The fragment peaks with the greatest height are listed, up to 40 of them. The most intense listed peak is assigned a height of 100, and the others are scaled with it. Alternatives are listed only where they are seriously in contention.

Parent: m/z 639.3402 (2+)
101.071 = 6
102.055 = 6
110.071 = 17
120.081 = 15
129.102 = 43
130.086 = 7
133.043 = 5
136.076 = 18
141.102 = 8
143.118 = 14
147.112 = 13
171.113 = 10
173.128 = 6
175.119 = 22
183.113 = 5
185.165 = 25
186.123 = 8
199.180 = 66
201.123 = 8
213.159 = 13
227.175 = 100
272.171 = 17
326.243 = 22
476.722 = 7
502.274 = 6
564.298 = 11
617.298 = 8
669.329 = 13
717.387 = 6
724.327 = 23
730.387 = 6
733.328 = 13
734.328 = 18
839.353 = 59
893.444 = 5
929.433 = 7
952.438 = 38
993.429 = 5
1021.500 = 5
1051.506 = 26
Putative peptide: ILVLN[+0.9840]C[+57.0215]GSSSVK
P(correct): 0.99
Modified residues: deamidation on N5 and carbamidomethylation on C6
Calculated monoisotopic mass: 1276.6697 Da
Mass error: -3.0 ppm
Intensity explained: 64%
Cleavages seen: 6 of 11
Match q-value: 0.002
Neutral mass: 1276.666 Da
Stretches of unproven order: G7-V11
Fragment annotation:
101.071 = 6 "none"
102.055 = 6 "none"
110.071 = 17 "none"
120.081 = 15 "none"
129.102 = 43 "y1-H2O"
130.086 = 7 "y1-NH3"
133.043 = 5 "C(cam) immonium"
136.076 = 18 "none"
141.102 = 8 "none"
143.118 = 14 "none"
147.112 = 13 "y1"
171.113 = 10 "none"
173.128 = 6 "none"
175.119 = 22 "none"
183.113 = 5 "none"
185.165 = 25 "internal-LV-CO"
186.123 = 8 "none"
199.180 = 66 "a2"
201.123 = 8 "none"
213.159 = 13 "internal-LV"
227.175 = 100 "b2"
272.171 = 17 "none"
326.243 = 22 "b3"
476.722 = 7 "y9^2"
502.274 = 6 "none"
564.298 = 11 "y6"
617.298 = 8 "none"
669.329 = 13 "none"
717.387 = 6 "none"
724.327 = 23 "y7"
730.387 = 6 "none"
733.328 = 13 "none"
734.328 = 18 "none"
839.353 = 59 "y8"
893.444 = 5 "none"
929.433 = 7 "none"
952.438 = 38 "y9"
993.429 = 5 "none"
1021.500 = 5 "none"
1051.506 = 26 "y10"

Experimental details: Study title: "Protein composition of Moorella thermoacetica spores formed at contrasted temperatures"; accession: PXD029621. The sample was prepared from Moorella thermoacetica ATCC 39073. Spores lysed by bead beating, proteins given a short SDS-PAGE migration and in-gel trypsin digestion; nanoLC C18 75-min gradient on a Q Exactive Plus, data-dependent HCD, label-free spectral counting. The digesting enzyme was trypsin. Precursors were fragmented using HCD; instrument: Exactive Plus.